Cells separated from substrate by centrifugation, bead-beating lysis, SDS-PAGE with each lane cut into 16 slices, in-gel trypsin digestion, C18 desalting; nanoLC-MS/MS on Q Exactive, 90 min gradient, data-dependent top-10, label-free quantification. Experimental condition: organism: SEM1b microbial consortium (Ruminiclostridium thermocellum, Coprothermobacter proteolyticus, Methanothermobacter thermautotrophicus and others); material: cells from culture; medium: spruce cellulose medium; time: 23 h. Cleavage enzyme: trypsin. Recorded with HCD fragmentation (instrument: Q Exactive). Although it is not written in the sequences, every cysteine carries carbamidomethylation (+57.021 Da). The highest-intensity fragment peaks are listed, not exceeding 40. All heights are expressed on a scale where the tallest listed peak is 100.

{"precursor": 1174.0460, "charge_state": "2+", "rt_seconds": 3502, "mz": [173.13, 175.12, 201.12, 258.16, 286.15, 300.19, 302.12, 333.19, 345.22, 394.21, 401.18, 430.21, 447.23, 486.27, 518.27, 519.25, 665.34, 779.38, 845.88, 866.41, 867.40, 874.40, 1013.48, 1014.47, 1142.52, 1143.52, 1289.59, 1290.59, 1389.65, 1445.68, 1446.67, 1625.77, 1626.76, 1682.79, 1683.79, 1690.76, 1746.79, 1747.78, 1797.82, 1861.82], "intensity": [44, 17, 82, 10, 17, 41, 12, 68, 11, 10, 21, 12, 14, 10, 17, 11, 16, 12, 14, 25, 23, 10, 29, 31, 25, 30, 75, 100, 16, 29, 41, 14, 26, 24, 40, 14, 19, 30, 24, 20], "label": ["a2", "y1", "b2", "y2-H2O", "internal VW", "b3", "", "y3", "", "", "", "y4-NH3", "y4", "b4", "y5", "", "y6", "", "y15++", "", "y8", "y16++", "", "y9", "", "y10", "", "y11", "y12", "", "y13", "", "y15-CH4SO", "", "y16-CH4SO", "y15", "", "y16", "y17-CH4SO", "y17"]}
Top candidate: TVVWNGPM[Oxidation]GVFEFSN[Deamidated]FANGTR (confidence 0.55)